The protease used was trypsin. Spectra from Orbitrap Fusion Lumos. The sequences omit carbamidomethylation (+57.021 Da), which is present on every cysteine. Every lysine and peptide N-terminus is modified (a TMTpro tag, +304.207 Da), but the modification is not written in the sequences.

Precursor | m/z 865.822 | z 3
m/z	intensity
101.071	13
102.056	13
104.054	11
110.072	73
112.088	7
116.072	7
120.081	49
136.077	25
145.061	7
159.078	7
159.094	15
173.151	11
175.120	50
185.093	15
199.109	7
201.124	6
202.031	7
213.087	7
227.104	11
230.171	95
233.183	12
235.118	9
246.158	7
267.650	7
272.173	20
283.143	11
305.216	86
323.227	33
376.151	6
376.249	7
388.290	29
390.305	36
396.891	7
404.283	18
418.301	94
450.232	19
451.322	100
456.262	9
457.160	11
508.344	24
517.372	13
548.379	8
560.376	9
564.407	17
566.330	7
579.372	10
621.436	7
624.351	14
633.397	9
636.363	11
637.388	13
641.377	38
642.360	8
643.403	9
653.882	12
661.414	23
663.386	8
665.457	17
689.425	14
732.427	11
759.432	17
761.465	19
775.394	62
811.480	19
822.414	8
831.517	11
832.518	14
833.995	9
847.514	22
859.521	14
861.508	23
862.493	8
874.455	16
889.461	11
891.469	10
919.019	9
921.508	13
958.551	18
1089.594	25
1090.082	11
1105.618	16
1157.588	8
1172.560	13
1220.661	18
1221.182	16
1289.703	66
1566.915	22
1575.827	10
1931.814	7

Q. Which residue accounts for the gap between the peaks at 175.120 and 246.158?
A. Subtraction gives 71.038, which matches the residue mass of alanine (A) (71.037).

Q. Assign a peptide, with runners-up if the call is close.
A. LPEDDKPSFFGLPANIAR
Confidence in the match: 0.99

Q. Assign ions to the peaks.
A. {"E immonium": 102.056, "R-NH3 immonium": 112.088, "F immonium": 120.081, "y1": 175.120, "y2": 246.158, "internal-PAN": 283.143, "cleaved tag": 305.216, "a1": 390.305, "b1": 418.301, "y4-NH3": 456.262, "internal-PEDD": 457.160, "y6-NH3": 624.351, "y6": 641.377, "b6^2": 653.882, "internal-DKPS": 732.427, "b4": 759.432, "y8": 811.480, "y13^2": 861.508, "b5": 874.455, "internal-PEDDK": 889.461, "y14^2": 919.019, "b11^2": 921.508, "y9": 958.551, "y17^2": 1089.594, "y10": 1105.618, "y12": 1289.703}

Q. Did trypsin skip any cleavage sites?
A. It has none.

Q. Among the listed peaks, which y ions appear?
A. y1, y2, y6, y8, y9, y10, y12, y13, y14 and y17.

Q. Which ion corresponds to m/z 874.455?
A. The signal at m/z 874.455 is annotated b5: the first 5 residues (LPEDD), charge 1+.

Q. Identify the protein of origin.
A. Cytoplasmic dynein 2 heavy chain 1 (Dync2h1, Q45VK7), residues 3986 to 4003.